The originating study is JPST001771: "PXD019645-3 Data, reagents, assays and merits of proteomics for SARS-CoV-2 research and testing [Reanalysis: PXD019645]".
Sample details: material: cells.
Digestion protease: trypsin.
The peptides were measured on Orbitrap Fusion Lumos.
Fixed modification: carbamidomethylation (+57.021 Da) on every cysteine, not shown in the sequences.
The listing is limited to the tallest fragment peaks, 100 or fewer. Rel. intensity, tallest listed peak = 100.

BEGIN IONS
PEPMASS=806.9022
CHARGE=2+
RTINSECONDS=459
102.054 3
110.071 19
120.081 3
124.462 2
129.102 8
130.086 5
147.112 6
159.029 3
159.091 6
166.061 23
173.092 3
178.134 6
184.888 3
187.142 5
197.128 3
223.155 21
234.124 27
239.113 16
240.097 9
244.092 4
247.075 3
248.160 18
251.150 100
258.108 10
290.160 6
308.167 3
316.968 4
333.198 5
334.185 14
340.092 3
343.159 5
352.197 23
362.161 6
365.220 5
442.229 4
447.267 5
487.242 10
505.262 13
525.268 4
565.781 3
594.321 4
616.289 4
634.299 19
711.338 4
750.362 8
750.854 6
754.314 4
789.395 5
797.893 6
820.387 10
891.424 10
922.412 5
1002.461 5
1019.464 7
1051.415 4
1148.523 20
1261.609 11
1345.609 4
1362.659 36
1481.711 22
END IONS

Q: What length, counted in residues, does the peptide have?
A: Number of residues: 13.

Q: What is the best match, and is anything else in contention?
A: LHTIEQAWEQETK
Confidence in the match: 99%
Not ruled out: none found

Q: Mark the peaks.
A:
- 102.054: E immonium
- 110.071: H immonium
- 129.102: y1-H2O
- 130.086: y1-NH3
- 147.112: y1
- 159.091: W immonium
- 223.155: a2
- 239.113: int HT
- 240.097: int EQ-H2O
- 248.160: y2
- 251.150: b2
- 258.108: int EQ
- 334.185: b3-H2O
- 352.197: b3
- 442.229: int IEQA
- 447.267: b4-H2O
- 487.242: y4-H2O
- 505.262: y4
- 594.321: b5
- 616.289: y5-H2O
- 634.299: y5
- 750.362: y12(2+)
- 797.893: precursor-H2O(2+)
- 820.387: y6
- 891.424: y7
- 1002.461: y8-NH3
- 1019.464: y8
- 1148.523: y9
- 1261.609: y10
- 1345.609: y11-NH3
- 1362.659: y11
- 1481.711: y12-H2O

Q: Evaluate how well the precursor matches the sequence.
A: Expected m/z 806.9019; deviation +0.3 ppm.

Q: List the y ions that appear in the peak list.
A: y1, y2, y4, y5, y6, y7, y8, y9, y10, y11 and y12.